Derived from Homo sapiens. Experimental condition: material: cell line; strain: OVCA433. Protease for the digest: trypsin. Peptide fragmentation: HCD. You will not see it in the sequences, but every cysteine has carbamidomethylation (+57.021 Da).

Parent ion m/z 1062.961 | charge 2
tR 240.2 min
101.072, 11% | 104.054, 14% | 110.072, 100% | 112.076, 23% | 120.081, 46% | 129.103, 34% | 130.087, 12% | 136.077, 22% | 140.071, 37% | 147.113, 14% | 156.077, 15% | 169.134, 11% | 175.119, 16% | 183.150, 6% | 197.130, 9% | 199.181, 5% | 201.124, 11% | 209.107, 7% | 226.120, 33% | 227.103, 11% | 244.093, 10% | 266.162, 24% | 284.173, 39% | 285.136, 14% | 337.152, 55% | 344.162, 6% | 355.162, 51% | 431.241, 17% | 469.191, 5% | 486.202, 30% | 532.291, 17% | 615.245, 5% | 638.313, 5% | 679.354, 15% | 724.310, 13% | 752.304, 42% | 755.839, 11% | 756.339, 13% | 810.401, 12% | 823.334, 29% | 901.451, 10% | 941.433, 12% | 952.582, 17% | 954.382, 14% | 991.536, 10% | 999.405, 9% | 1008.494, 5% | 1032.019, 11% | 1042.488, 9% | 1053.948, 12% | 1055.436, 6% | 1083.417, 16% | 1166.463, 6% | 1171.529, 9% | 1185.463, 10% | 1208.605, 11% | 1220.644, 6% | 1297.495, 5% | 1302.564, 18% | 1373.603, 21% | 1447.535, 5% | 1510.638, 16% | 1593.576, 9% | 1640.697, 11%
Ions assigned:
147.113,y(1)
284.173,y(2)
431.241,y(3)
532.291,y(4)
679.354,y(5)
810.401,y(6)
941.433,y(7)
1042.488,y(8)
1171.529,y(9)
1302.564,y(10)
1373.603,y(11)
755.839,y(12)^2+
140.071,b(1)
227.103,b(2)
355.162,b(3)
486.202,b(4)
615.245,b(5)
752.304,b(6)
823.334,b(7)
954.382,b(8)
1083.417,b(9)
129.103,y(1)-18
130.087,y(1)-17
266.162,y(2)-18
337.152,b(3)-18
1166.463,b(10)-18
1297.495,b(11)-18
112.076,a(1)
724.310,a(6)
1055.436,a(9)
1053.948,p-18^2+
285.136,internal-FH
101.072,Q immonium
104.054,M immonium
110.072,H immonium
120.081,F immonium
756.339,y(12)^2+ 13C
Peptide candidates:
1. (ac)-PSQMEHAMETMMFTFHK (prob. 0.99)
Modifications: acetylation on the N-terminus
Molecular formula: C92H137N23O27S4
Monoisotopic mass: 2123.8937 Da
Share of listed intensity explained: 74%
Bonds covered: 16 of 16
Protein: Protein S100-A10 (S100A10, P60903)
Taxon: Homo sapiens
Neutral mass: 2123.907 Da
Residues the ladder does not order: none